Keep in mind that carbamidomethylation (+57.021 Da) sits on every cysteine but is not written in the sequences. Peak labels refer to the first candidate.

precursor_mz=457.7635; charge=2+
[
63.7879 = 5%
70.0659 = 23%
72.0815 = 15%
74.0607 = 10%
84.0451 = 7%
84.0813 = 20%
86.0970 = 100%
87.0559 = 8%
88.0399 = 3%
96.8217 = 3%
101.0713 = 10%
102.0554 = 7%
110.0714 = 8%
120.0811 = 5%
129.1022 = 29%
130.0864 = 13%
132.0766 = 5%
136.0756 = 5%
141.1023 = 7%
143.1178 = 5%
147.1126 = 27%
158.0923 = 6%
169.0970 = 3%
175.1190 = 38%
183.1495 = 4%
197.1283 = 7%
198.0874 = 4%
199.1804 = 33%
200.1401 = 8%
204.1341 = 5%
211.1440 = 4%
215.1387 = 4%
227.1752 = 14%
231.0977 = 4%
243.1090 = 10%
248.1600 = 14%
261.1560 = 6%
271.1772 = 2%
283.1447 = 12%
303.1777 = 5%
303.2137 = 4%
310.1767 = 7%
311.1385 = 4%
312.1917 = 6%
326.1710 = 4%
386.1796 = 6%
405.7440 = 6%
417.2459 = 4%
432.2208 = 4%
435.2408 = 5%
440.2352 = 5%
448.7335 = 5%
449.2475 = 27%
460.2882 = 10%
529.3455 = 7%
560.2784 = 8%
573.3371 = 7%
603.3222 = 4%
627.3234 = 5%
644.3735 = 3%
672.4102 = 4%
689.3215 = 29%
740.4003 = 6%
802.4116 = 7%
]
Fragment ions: {"175.1190": "y1", "529.3455": "y4", "644.3735": "y5", "386.1796": "b3", "627.3234": "b5", "740.4003": "b6", "158.0923": "y1-NH3", "271.1772": "y2-NH3", "87.0559": "a1", "449.2475": "precursor-NH3 2+", "84.0451": "imm. Q-NH3", "86.0970": "imm. L/I", "88.0399": "imm. D", "101.0713": "imm. Q"}
Peptide matches: {"NRDQLLR": 0.85}
Modifications: none
Formula: C37H67N15O12
Monoisotopic mass: 913.5094 Da
Share of listed intensity explained: 34%
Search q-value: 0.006
Precursor neutral mass: 913.512 Da
Order not fixed by the main ion series: N1-R2, Q4-L5

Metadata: Sample conditions: organism: Synechococcus; treatment: cyanophage infection. Enzyme: trypsin. The mass spectrometer used was Q Exactive, with HCD as the fragmentation method.